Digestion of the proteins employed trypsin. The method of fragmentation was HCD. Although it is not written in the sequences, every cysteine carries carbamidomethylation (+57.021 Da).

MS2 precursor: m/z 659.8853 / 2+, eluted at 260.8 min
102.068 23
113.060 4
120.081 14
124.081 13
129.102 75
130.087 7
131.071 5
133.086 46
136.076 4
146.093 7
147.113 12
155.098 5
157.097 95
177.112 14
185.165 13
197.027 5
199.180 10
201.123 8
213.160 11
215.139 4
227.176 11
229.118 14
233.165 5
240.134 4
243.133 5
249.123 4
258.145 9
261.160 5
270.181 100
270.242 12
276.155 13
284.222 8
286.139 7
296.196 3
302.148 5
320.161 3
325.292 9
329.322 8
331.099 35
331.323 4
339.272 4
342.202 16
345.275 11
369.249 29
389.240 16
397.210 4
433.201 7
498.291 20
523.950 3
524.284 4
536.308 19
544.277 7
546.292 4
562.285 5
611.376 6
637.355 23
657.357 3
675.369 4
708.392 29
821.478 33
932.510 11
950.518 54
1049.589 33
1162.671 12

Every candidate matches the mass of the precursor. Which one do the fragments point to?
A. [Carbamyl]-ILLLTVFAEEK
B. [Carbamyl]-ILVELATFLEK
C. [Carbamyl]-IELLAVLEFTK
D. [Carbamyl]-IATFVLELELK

B ([Carbamyl]-ILVELATFLEK). Series b and y, matched ions: 6 for A, 15 for B, 5 for C and 4 for D.

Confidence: secure, 99%
Annotated peaks:
| m/z | ion |
|---|---|
| 120.081 | F immonium |
| 129.102 | a1 |
| 130.087 | y1-17 |
| 147.113 | y1 |
| 157.097 | b1 |
| 185.165 | internal-LV-28 |
| 201.123 | internal-VE-28 |
| 213.160 | internal-LV |
| 215.139 | internal-EL-28 |
| 229.118 | internal-VE |
| 233.165 | internal-FL-28 |
| 243.133 | internal-EL |
| 249.123 | internal-TF |
| 258.145 | y2-18 |
| 261.160 | internal-FL |
| 270.181 | b2 |
| 276.155 | y2 |
| 302.148 | internal-ATF-18 |
| 320.161 | internal-ATF |
| 342.202 | internal-LVE |
| 369.249 | b3 |
| 389.240 | y3 |
| 498.291 | b4 |
| 536.308 | y4 |
| 611.376 | b5 |
| 637.355 | y5 |
| 708.392 | y6 |
| 821.478 | y7 |
| 932.510 | y8-18 |
| 950.518 | y8 |
| 1049.589 | y9 |
| 1162.671 | y10 |